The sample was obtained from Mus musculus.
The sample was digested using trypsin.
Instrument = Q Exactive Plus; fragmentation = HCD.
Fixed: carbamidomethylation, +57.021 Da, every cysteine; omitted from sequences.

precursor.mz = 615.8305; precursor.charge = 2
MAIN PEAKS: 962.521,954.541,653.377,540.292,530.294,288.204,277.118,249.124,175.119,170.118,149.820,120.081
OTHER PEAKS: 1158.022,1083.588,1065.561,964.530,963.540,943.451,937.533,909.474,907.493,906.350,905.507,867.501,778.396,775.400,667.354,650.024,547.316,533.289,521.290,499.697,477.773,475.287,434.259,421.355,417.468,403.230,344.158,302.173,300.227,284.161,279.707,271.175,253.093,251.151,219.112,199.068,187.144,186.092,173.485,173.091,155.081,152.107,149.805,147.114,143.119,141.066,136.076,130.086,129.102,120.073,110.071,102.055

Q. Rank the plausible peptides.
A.
1. FESK[hydroxyisobutyryl]IHDLR: fairly confident

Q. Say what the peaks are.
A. 102.055 imm(E) | 110.071 imm(H) | 120.081 imm(F) | 175.119 y1 | 249.124 a2 | 251.151 internal-IH | 253.093 internal-HD | 271.175 y2-NH3 | 277.118 b2 | 284.161 internal-SK[hydroxyisobutyryl]-H2O | 288.204 y2 | 302.173 internal-SK[hydroxyisobutyryl] | 403.230 y3 | 434.259 y6(2+) | 477.773 y7(2+) | 533.289 y8-H2O(2+) | 540.292 y4 | 653.377 y5 | 867.501 y6 | 943.451 b7 | 954.541 y7 | 1065.561 y8-H2O | 1083.588 y8

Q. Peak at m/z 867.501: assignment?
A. At m/z 867.501: y6, corresponding to the last 6 residues (KIHDLR), charge 1+.

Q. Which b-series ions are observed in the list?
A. b2 and b7.

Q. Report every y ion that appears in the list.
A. y1, y2, y3, y4, y5, y6, y7 and y8.